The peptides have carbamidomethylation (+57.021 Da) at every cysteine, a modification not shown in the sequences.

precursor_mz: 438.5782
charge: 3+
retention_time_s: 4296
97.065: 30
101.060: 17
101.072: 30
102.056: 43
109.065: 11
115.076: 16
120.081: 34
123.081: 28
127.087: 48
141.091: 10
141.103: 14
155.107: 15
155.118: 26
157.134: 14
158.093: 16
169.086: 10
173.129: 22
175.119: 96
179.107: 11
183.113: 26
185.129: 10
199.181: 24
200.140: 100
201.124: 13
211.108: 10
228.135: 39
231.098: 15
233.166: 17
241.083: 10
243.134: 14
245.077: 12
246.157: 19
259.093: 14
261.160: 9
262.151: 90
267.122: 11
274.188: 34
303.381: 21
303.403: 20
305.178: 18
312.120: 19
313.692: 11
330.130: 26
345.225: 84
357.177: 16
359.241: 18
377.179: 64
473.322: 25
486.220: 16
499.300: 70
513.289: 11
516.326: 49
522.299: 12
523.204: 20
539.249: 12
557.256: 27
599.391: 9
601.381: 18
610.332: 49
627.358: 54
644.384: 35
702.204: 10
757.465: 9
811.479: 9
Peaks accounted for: [(101.07, "immonium Q"), (102.06, "immonium E"), (157.13, "int(AL-CO)"), (158.09, "y1-NH3+"), (175.12, "y1+"), (185.13, "int(AL)"), (200.14, "a2+"), (211.11, "b2-NH3+"), (228.14, "b2+"), (231.10, "int(EE-CO)"), (241.08, "int(EE-H2O)"), (243.13, "int(LE)"), (259.09, "int(EE)"), (274.19, "y2+"), (312.12, "int(EEA-H2O)"), (330.13, "int(EEA)"), (345.23, "y3+"), (357.18, "b3+"), (486.22, "b4+"), (499.30, "y4-NH3+"), (516.33, "y4+"), (539.25, "b5-H2O+"), (557.26, "b5+"), (627.36, "y5-NH3+"), (644.38, "y5+"), (757.47, "y6+"), (811.48, "y7-NH3+")]
Likeliest peptide: NLEEALQK(carb)AVR (90%)
Mods: carbamylation on K8 | Calculated monoisotopic mass: 1312.7099 Da | Precursor mass error: +2.2 ppm | Share of listed intensity explained: 52% | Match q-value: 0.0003 | Protein match: Carbamoyl phosphate synthase large chain (carB, A0A2L1CCX7) | Organism: Methanococcus maripaludis | Precursor neutral mass: 1312.713 Da

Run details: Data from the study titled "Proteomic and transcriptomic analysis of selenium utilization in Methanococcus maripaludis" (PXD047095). The sample was obtained from Methanococcus maripaludis. The digesting enzyme was trypsin. Acquisition: HCD on Q Exactive.